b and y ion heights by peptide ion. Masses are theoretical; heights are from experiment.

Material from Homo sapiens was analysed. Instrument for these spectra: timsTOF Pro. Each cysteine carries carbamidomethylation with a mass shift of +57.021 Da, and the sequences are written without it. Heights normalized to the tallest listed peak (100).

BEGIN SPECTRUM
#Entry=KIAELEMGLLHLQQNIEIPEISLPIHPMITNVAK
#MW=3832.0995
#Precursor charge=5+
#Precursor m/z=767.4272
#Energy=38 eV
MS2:
(313.223,27) = b3
(431.261,36) = y4
(442.266,31) = b4
(505.776,58) = y9++
(532.309,37) = y5
(610.845,30) = y11++
(618.344,46) = b11++
(645.393,40) = y6
(667.387,34) = y12++
(710.903,29) = y13++
(738.916,100) = b13++
(767.445,50) = y14++
(802.945,46) = b14++
(815.433,22) = b7
(831.966,38) = y15++
(859.967,86) = b15++
(872.455,45) = b8
(873.486,27) = y8
(880.492,9) = y16++
(916.509,14) = b16++
(981.030,45) = b17++
(985.539,27) = b9
(1001.556,40) = y18++
(1037.572,5) = b18++
(1220.682,27) = y11
(1235.682,4) = b11
END SPECTRUM

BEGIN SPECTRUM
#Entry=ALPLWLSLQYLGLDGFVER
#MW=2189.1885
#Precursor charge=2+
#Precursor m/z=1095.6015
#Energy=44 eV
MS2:
(395.265,55) = b4
(550.298,78) = y4
(581.345,100) = b5
(694.429,67) = b6
(722.347,24) = y6
(781.461,75) = b7
(835.431,48) = y7
(892.452,48) = y8
(894.545,37) = b8
(1005.536,66) = y9
(1022.603,74) = b9
(1168.600,42) = y10
(1298.751,43) = b11
(1409.742,46) = y12
END SPECTRUM

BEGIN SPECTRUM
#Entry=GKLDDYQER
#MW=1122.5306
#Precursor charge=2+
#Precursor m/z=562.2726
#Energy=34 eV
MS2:
(299.208,47) = b3
(304.162,53) = y2
(414.235,34) = b4
(432.220,7) = y3
(595.283,40) = y4
(710.310,45) = y5
(820.384,39) = b7
(825.337,84) = y6
(938.421,100) = y7
END SPECTRUM

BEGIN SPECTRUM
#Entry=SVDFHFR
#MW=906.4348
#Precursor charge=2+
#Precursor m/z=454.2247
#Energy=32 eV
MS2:
(322.187,100) = y2
(459.246,32) = y3
(606.315,59) = y4
(721.342,68) = y5
(820.410,32) = y6
END SPECTRUM

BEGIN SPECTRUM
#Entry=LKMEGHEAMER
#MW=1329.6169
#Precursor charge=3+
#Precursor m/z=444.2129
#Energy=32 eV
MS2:
(386.674,100) = y6++
(415.185,57) = y7++
(435.202,54) = y3
(506.239,61) = y4
(635.282,73) = y5
(772.341,42) = y6
(829.362,32) = y7
(958.405,30) = y8
(1089.445,32) = y9
END SPECTRUM

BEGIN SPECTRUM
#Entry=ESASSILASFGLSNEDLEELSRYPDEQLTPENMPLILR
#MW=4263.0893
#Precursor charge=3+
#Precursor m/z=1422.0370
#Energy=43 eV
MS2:
(462.183,11) = b5
(575.267,88) = b6
(611.424,67) = y5
(688.351,54) = b7
(742.464,47) = y6
(759.388,95) = b8
(846.420,100) = b9
(1082.603,49) = y9
(1163.594,69) = b12
(1168.566,93) = b22++
(1591.754,95) = b29++
END SPECTRUM

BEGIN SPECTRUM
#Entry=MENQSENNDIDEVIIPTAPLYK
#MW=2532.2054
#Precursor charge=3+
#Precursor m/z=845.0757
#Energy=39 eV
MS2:
(395.229,100) = y7++
(451.771,67) = y8++
(503.192,44) = b4
(591.350,70) = y5
(719.266,60) = b6
(789.451,21) = y7
(902.535,51) = y8
(1015.619,65) = y9
(1062.379,49) = b9
END SPECTRUM

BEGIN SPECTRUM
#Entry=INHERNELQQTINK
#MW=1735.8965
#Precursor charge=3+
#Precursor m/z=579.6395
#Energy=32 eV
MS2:
(261.156,57) = y2
(325.672,100) = b5++
(374.240,78) = y3
(475.287,45) = y4
(567.786,73) = b9++
(603.346,32) = y5
(682.339,38) = b11++
(686.863,62) = y11++
(731.405,53) = y6
(755.392,59) = y12++
(764.380,31) = b6
(812.414,38) = y13++
(844.489,27) = y7
(893.422,37) = b7
END SPECTRUM

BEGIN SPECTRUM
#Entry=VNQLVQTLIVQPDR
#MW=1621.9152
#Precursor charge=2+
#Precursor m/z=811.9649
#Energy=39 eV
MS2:
(342.177,100) = b3
(387.199,23) = y3
(455.261,72) = b4
(515.257,74) = y4
(554.330,25) = b5
(614.326,40) = y5
(682.388,27) = b6
(727.410,35) = y6
(783.436,34) = b7
(840.494,13) = y7
(896.520,18) = b8
(941.541,27) = y8
(1009.604,27) = b9
(1069.600,44) = y9
(1108.672,28) = b10
(1168.668,31) = y10
(1281.753,22) = y11
(1409.811,30) = y12
END SPECTRUM

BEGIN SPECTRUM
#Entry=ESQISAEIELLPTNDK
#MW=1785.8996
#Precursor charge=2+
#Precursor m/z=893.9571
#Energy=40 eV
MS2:
(345.140,60) = b3
(458.225,67) = b4
(574.283,100) = y5
(745.336,56) = b7
(929.494,45) = y8
(987.463,47) = b9
(1042.578,37) = y9
(1100.547,41) = b10
(1329.690,40) = y12
END SPECTRUM

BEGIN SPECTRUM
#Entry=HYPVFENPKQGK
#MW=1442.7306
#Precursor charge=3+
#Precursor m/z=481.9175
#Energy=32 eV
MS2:
(301.130,100) = b2
(332.193,55) = y3
(474.251,70) = y8++
(497.251,53) = b4
(557.341,71) = y5
(572.311,78) = y10++
(671.383,78) = y6
(773.362,30) = b6
(800.426,48) = y7
(947.495,51) = y8
(1046.563,56) = y9
END SPECTRUM